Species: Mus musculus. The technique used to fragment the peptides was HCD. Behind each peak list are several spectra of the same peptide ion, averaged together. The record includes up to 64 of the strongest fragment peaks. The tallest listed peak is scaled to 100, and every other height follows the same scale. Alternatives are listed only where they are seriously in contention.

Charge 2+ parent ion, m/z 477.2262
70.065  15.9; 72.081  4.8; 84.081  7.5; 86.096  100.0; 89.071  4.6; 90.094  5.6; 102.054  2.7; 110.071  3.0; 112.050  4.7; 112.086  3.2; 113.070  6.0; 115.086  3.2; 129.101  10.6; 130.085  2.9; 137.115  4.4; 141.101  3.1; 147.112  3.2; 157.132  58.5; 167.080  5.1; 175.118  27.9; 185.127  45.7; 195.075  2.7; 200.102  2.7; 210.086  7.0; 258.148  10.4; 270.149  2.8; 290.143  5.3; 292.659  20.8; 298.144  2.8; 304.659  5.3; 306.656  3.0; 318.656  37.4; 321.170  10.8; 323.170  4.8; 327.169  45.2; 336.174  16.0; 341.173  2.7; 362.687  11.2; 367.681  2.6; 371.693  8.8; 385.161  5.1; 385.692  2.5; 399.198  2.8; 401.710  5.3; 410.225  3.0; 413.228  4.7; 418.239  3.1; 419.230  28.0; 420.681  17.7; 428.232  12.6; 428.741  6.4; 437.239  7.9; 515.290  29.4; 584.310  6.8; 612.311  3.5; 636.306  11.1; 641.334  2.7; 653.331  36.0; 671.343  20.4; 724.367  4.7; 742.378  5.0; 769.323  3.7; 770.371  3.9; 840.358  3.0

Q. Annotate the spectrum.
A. imm(P) 70.065 | imm(K-17) 84.081 | imm(L/I) 86.096 | imm(R-17) 112.086 | a_2 157.132 | y_1 175.118 | b_2 185.127 | y_4^2 258.148 | y_2 290.143 | y_5-98^2 292.659 | y_6-98^2 336.174 | y_7-98^2 371.693 | y_6^2 385.161 | y_3 418.239 | y_7^2 420.681 | prec-98^2 428.232 | prec-98^2+i 428.741 | y_4 515.290 | y_5-98 584.310 | y_6-98 671.343 | y_7-98 742.378 | y_6 769.323 | y_7 840.358

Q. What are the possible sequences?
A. LASS[Phospho]PKDR
Estimated confidence: 98%

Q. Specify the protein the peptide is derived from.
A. Ribosome-binding protein 1 (Rrbp1, Q99PL5), residues 132 to 139.

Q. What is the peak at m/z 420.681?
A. At m/z 420.681: y_7^2, corresponding to the last 7 residues (ASSPKDR), charge 2+.